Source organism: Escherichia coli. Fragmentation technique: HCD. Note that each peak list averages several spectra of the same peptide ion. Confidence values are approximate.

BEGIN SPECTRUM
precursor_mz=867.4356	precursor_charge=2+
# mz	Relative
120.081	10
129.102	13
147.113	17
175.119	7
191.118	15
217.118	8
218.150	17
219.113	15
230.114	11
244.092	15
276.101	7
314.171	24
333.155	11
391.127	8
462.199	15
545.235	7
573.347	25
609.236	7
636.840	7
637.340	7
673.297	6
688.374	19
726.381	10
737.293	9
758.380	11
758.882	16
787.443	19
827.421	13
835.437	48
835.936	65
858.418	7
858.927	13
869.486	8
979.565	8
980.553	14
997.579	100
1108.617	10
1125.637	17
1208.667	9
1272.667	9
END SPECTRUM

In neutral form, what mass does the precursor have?
1732.857 Da, found by subtracting 1.00728 from the m/z and multiplying the difference by 2.

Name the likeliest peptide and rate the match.
AFNEM(ox)QPIVDRQAAK, 0.99

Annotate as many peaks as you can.
120.081 -> immonium F, 129.102 -> y1-H2O, 147.113 -> y1, 191.118 -> a2, 218.150 -> y2, 219.113 -> b2, 244.092 -> internal NE, 276.101 -> internal M(ox)Q, 333.155 -> b3, 391.127 -> internal NEM(ox), 462.199 -> b4, 545.235 -> b5-CH4SO, 573.347 -> y5, 609.236 -> b5, 636.840 -> y11²⁺, 637.340 -> y11²⁺ isotope, 673.297 -> b6-CH4SO, 688.374 -> y6, 726.381 -> y13-CH4SO²⁺, 737.293 -> b6, 758.380 -> y13²⁺, 758.882 -> y13²⁺ isotope, 787.443 -> y7, 835.437 -> prec-CH4SO²⁺, 835.936 -> prec-CH4SO²⁺ isotope, 858.927 -> prec-NH3²⁺, 979.565 -> y9-H2O, 980.553 -> y9-NH3, 997.579 -> y9, 1108.617 -> y10-NH3, 1125.637 -> y10, 1208.667 -> y11-CH4SO, 1272.667 -> y11

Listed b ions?
b2, b3, b4, b5 and b6.

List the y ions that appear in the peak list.
y1, y2, y5, y6, y7, y9, y10, y11 and y13.

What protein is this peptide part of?
Small ribosomal subunit protein bS20 (rpsT, P0A7U7), residues 50 to 64.